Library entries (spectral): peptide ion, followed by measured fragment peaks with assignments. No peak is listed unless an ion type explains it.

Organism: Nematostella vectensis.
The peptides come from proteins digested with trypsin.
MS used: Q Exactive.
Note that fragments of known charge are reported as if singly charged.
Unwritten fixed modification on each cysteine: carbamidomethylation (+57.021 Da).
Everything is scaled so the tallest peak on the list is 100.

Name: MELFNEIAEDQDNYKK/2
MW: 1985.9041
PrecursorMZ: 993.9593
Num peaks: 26
147.113 7 y1+
233.095 17 a2+
244.094 3 internal-NE
261.090 60 b2+
262.118 5 internal-FN
275.206 5 y2+
357.178 3 internal-NEI
374.175 42 b3+
391.161 4 internal-FNE
504.248 5 internal-ELFN
535.295 10 y4-NH3+
552.312 7 y4+
618.257 13 b5-NH3+
747.302 4 b6-NH3+
764.338 14 b6+
795.398 22 y6+
910.422 23 y7+
1021.462 5 y8-H2O+
1039.470 24 y8+
1093.480 5 y9-NH3+
1110.503 100 y9+
1206.567 13 y10-NH3+
1223.592 44 y10+
1352.622 23 y11+
1466.677 44 y12+
1613.741 34 y13+
P(correct): 0.99